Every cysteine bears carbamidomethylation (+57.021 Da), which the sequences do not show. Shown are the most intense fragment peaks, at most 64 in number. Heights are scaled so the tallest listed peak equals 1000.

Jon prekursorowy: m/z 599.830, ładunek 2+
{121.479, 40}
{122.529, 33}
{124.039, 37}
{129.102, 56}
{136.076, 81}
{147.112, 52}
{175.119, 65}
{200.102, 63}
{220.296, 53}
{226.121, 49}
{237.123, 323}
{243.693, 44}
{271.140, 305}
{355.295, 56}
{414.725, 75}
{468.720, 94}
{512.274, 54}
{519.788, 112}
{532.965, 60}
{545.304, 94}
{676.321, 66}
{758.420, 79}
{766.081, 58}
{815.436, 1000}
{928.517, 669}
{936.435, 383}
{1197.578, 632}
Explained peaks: 175.12 y1 +R; 545.30 y4 +QEL; 758.42 y6 +NV; 815.44 y7 +G; 928.52 y8 +I; 271.14 b3 +AAQ; 519.79 y9-H2O^2; 200.10 internal AQ
Best match: AAQIGNVQELR [firm]
Modified residues: none | Monoisotopic mass: 1197.6466 Da | Share of listed intensity explained: 52% | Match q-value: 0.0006 | Taxon: Spodoptera frugiperda | Precursor neutral mass: 1197.645 Da | Order taken from the database: A1-Q3, N6-V7, Q8-L10

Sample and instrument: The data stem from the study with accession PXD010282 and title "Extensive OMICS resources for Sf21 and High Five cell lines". Species listed for the study: Spodoptera frugiperda and Trichoplusia ni. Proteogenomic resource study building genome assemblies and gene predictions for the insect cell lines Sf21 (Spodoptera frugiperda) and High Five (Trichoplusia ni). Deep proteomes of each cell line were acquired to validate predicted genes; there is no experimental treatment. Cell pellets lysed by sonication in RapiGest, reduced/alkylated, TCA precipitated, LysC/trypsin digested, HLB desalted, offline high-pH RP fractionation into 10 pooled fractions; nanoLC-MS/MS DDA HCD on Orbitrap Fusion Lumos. The protease here was trypsin. These are deconvoluted peaks, so an ion of higher charge, the precursor included, can appear at its 1+ m/z.